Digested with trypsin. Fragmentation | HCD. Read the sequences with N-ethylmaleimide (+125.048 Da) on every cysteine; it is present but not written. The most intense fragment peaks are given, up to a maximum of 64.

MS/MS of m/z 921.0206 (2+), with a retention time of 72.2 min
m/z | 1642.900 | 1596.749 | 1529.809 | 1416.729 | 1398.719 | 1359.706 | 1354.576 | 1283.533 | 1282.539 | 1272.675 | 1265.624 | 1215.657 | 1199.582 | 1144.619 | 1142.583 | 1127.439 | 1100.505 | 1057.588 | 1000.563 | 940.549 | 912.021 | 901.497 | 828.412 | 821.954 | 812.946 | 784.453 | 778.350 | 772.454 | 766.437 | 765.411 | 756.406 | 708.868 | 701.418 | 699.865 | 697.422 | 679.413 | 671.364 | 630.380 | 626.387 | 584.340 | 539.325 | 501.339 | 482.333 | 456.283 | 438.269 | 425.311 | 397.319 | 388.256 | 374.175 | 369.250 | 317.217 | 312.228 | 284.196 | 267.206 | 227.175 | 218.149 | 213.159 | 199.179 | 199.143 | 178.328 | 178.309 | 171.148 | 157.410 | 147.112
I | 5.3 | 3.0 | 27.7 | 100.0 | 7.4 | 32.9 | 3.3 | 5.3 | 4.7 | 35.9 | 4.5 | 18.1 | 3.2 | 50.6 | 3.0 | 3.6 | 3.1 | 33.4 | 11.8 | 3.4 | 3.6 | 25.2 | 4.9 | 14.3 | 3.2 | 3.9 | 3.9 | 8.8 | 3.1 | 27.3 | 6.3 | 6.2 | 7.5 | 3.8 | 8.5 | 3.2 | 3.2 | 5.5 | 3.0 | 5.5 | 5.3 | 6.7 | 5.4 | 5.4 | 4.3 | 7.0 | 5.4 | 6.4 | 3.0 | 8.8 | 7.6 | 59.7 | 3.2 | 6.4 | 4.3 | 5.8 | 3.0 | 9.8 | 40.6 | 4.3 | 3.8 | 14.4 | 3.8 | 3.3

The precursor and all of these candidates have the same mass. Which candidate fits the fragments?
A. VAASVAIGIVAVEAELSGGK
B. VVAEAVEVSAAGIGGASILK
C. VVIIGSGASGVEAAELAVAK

Best fit: C
Matched fragment ions of the b and y series: 1 for A, 4 for B and 29 for C.

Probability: 99%
Ions assigned:
* 147.112 = y(1)
* 171.148 = a(2)
* 199.143 = b(2)
* 199.179 = II-CO internal
* 213.159 = VI internal
* 218.149 = y(2)
* 227.175 = II internal
* 284.196 = IIG internal
* 312.228 = b(3)
* 317.217 = y(3)
* 388.256 = y(4)
* 397.319 = a(4)
* 425.311 = b(4)
* 482.333 = b(5)
* 501.339 = y(5)
* 626.387 = b(7)
* 630.380 = y(6)
* 679.413 = b(8)-H2O
* 697.422 = b(8)
* 699.865 = y(16)-H2O^2+
* 701.418 = y(7)
* 708.868 = y(16)^2+
* 756.406 = y(17)-H2O^2+
* 765.411 = y(17)^2+
* 766.437 = b(9)-H2O
* 772.454 = y(8)
* 784.453 = b(9)
* 812.946 = y(18)-H2O^2+
* 821.954 = y(18)^2+
* 901.497 = y(9)
* 912.021 = precursor-H2O^2+
* 940.549 = b(11)
* 1000.563 = y(10)
* 1057.588 = y(11)
* 1144.619 = y(12)
* 1215.657 = y(13)
* 1272.675 = y(14)
* 1359.706 = y(15)
* 1398.719 = y(16)-H2O
* 1416.729 = y(16)
* 1529.809 = y(17)
* 1642.900 = y(18)